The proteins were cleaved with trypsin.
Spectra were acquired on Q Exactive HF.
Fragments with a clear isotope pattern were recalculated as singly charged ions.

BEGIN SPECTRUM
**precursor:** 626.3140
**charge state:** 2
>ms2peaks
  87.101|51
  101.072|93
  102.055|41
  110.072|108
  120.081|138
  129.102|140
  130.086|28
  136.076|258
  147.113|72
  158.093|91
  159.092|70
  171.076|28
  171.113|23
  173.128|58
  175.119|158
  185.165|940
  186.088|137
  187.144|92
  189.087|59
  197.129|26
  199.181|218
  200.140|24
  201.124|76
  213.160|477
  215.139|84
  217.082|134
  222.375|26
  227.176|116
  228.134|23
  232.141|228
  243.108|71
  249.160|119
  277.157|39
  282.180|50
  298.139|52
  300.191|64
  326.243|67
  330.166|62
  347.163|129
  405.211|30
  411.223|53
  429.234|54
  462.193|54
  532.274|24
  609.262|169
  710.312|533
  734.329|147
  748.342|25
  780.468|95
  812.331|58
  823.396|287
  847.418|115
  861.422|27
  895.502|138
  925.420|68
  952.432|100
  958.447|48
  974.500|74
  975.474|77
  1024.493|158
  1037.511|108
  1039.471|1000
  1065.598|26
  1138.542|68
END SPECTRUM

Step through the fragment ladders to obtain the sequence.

The precursor at m/z 626.3140, charge 2+, has a neutral mass of 1250.613 Da.

y series (read from the C-terminus; start 19.018, water plus a proton):
y1 175.119: +156.101 = R
y2 232.141: +57.022 = G
y3 347.163: +115.022 = D
y4 462.193: +115.030 = D
y5 609.262: +147.069 = F
y6 710.312: +101.050 = T
y7 823.396: +113.084 = L/I
y8 952.432: +129.036 = E
y9 1039.471: +87.039 = S
y10 1138.542: +99.071 = V
Subtract the last y ion from the whole peptide (MH+): 113.08 = L/I

Take a proton (1.007) as the start and read the b series from the N-terminus:
b2 213.160: +212.153 = possibly L/I + V
b3 300.191: +87.031 = S
b4 429.234: +129.043 = E

Assigned peptide LVSEITFDDGR, theoretical mass 1250.614 Da. The mass differences alone cannot distinguish L from I.

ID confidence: confident
Matched peaks:
  102.06 imm. E
  120.08 imm. F
  158.09 y1-NH3
  175.12 y1
  185.17 a2
  187.14 internal IT-CO
  189.09 internal SE-CO
  197.13 internal IT-H2O
  213.16 b2
  215.14 internal IT
  217.08 internal SE
  232.14 y2
  282.18 b3-H2O
  300.19 b3
  330.17 internal SEI
  347.16 y3
  411.22 b4-H2O
  429.23 b4
  462.19 y4
  609.26 y5
  710.31 y6
  823.40 y7
  952.43 y8
  1039.47 y9
  1138.54 y10